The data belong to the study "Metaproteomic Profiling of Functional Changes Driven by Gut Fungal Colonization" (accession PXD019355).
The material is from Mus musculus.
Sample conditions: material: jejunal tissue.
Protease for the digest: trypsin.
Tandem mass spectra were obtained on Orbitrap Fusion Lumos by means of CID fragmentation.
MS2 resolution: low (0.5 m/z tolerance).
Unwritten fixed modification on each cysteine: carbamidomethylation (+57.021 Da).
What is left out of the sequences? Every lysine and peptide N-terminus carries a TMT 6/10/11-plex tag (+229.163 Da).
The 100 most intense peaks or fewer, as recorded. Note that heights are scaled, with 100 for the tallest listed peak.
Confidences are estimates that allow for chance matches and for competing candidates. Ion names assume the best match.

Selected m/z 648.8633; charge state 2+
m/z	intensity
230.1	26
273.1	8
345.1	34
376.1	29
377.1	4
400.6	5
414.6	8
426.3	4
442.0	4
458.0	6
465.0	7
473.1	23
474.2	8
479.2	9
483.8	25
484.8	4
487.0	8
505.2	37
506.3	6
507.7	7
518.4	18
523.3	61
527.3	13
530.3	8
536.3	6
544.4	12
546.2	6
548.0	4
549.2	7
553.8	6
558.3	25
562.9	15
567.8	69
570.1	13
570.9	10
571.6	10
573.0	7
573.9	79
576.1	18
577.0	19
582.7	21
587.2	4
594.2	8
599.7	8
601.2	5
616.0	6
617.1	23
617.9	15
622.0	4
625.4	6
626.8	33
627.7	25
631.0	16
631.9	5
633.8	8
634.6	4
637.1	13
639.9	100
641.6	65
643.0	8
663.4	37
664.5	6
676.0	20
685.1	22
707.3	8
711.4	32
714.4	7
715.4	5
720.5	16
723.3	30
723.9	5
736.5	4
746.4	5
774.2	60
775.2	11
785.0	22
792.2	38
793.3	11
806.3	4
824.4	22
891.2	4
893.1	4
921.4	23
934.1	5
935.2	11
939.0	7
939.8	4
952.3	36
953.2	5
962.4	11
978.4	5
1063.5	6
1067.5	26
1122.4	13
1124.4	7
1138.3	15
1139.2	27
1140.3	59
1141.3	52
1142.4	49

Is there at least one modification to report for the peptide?
None.

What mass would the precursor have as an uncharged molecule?
With 1.00728 as the proton mass, (m/z − 1.00728) × 2 = 1295.712 Da.

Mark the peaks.
345.1 (b(1)), 376.1 (y(1)), 377.1 (y(1) 13C), 473.1 (b(2)), 474.2 (b(2) 13C), 505.2 (y(2)-H2O), 506.3 (y(2)-H2O 13C), 523.3 (y(2)), 546.2 (a(3)), 639.9 (precursor-H2O(2+)), 723.3 (y(4)), 774.2 (b(5)), 775.2 (b(5) 13C), 806.3 (y(5)-H2O), 824.4 (y(5)), 921.4 (b(6)), 952.3 (y(6)), 953.2 (y(6) 13C)

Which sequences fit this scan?
DQTAEFK
Match confidence: 0.85

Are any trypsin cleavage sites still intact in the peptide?
Count: 0.

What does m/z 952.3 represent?
The ion at m/z 952.3 is y(6), corresponding to the last 6 residues (QTAEFK), charge 1+.

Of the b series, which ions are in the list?
b1, b2, b5 and b6.